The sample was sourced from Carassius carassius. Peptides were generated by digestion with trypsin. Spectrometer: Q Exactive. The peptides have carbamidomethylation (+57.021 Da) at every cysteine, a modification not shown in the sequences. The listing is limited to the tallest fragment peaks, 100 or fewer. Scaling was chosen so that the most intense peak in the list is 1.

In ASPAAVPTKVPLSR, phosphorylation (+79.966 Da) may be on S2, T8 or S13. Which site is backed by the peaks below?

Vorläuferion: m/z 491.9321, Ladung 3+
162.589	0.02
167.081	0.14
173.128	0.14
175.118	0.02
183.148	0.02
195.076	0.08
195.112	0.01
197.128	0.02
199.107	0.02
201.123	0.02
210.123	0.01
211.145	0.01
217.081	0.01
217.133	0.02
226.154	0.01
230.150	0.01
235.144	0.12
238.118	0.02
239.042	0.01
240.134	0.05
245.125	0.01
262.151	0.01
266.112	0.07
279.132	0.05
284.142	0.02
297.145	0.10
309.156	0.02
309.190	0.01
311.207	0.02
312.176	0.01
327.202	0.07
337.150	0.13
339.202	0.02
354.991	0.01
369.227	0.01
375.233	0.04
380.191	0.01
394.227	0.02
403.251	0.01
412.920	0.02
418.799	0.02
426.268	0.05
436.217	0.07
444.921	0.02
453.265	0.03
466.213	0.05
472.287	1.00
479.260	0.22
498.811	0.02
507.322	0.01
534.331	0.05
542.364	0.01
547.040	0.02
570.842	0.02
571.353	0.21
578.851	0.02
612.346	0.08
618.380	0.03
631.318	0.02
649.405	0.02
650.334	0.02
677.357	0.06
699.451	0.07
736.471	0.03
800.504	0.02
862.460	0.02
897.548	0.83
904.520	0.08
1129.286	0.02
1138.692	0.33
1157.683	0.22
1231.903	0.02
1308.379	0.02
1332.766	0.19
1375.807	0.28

S2 is the modified position, so the peptide reads AS[+79.9663]PAAVPTKVPLSR. Modification at S2 explains y10^2 at 534.331, y8 at 897.548 and y11 at 1138.692; modification at T8 does not. The signal assigned to y4 at 472.287, y8 at 897.548 and y11 at 1138.692 is compatible with S2 and not with S13.

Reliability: 0.99
Peak identities:
173.13	internal LS-CO
175.12	y1
183.15	internal PL-CO
197.13	internal VP
199.11	internal PT
201.12	internal LS
211.15	internal PL
230.15	internal TK
238.12	b3-H3PO4
239.04	b2
240.13	internal PAA
245.13	y2-NH3
262.15	y2
309.16	b4-H3PO4
309.19	internal PTK-H2O
327.20	internal PTK
339.20	internal PAAV
375.23	y3
380.19	b5-H3PO4
426.27	internal VPTK
472.29	y4
479.26	b6-H3PO4
498.81	y9^2
534.33	y10^2
571.35	y5
618.38	y12^2
650.33	b13^2
677.36	b8-H3PO4
699.45	y6
800.50	y7
897.55	y8
904.52	b10-H3PO4
1138.69	y11